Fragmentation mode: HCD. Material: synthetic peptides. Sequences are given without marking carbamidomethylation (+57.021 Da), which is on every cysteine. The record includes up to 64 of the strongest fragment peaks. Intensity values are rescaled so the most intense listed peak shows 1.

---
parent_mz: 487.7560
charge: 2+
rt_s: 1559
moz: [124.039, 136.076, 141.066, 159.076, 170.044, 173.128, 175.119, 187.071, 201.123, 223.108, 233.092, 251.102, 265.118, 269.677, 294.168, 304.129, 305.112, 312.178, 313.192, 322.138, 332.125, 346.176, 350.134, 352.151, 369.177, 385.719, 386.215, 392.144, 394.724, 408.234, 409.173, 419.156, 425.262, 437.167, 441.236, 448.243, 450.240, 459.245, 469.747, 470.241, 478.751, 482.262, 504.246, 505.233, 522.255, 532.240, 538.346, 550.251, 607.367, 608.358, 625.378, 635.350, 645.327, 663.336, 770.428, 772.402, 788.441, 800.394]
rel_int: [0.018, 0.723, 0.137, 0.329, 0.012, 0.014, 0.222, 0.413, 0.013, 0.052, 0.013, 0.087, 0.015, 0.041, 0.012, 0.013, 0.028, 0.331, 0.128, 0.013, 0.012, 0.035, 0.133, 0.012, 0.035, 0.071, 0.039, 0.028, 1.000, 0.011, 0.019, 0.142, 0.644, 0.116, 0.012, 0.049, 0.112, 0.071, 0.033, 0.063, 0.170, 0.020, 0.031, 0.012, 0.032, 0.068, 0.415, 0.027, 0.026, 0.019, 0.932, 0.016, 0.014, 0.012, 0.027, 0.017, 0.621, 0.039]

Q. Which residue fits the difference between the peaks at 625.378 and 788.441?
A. Measured gap 163.063 versus residue mass 163.063: a match to tyrosine (Y).

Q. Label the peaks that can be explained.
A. y1 (175.119) | y2 (312.178) | y3 (425.262) | y4 (538.346) | y4++ (269.677) | y5 (625.378) | y5++ (313.192) | y6 (788.441) | y6++ (394.724) | y7++ (459.245) | b2 (187.071) | b3 (350.134) | b4 (437.167) | b5 (550.251) | b6 (663.336) | b7 (800.394) | y2-H2O (294.168) | y3-NH3 (408.234) | y5-H2O (607.367) | y6-H2O (770.428) | y6-H2O++ (385.719) | y6-NH3++ (386.215) | y7-H2O++ (450.240) | b3-H2O (332.125) | b4-H2O (419.156) | b5-H2O (532.240) | b6-H2O (645.327) | a2 (159.076) | a3 (322.138) | a4 (409.173) | a5 (522.255) | a7 (772.402) | parent-H2O++ (478.751) | internal-SI-CO (173.128) | internal-SI (201.123) | internal-YS-CO (223.108) | internal-YS-H2O (233.092) | internal-YS (251.102) | imm. Y (136.076)

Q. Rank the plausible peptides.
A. GEYSILHR
Posterior probability: 99%

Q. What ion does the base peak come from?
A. The peak at m/z 394.724 belongs to y6++, i.e. the last 6 residues (YSILHR), charge 2+.

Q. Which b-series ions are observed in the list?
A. b2, b3, b4, b5, b6 and b7.

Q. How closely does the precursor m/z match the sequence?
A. Error in ppm: -0.7 (calculated m/z 487.7563).

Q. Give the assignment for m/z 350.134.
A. That peak, m/z 350.134, is b3: the first 3 residues (GEY), charge 1+.